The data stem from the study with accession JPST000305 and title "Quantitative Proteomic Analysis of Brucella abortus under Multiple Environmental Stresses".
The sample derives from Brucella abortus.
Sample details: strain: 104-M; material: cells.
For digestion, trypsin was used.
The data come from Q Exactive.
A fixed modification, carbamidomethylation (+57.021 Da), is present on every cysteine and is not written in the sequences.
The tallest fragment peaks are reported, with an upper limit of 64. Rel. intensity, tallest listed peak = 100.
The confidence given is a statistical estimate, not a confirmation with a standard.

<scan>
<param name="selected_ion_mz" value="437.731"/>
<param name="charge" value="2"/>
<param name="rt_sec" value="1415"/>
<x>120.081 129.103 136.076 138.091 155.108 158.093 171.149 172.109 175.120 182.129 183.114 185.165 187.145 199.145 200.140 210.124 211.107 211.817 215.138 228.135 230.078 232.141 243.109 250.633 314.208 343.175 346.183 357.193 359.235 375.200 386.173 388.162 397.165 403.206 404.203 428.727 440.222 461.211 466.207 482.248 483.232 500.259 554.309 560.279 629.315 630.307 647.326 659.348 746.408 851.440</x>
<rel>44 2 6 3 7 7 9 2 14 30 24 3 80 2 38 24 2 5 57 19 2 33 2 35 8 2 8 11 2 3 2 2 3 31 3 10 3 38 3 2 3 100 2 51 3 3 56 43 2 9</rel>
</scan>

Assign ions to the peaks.
y6+ at 500.259; y7+ at 647.326; immonium F at 120.081; a2+ at 200.140; y6++ at 250.633; y2+ at 232.141; y5+ at 403.206; b2-H2O+ at 210.124; b2+ at 228.135; y1+ at 175.120; b3-H2O+ at 357.193; prec-H2O++ at 428.727; y4+ at 346.183; y1-NH3+ at 158.093; b3+ at 375.200; y7-NH3+ at 630.307; y6-NH3+ at 483.232; b2-NH3+ at 211.107

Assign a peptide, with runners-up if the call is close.
QVFPGGGGR
Match confidence: almost certain
Not ruled out: none in contention
Likely interfering peptide: TLVVGGDGR (2+, m/z 437.24): b2+ at 215.138; b3+ at 314.208; y5+ at 461.211; y6+ at 560.279; y7+ at 659.348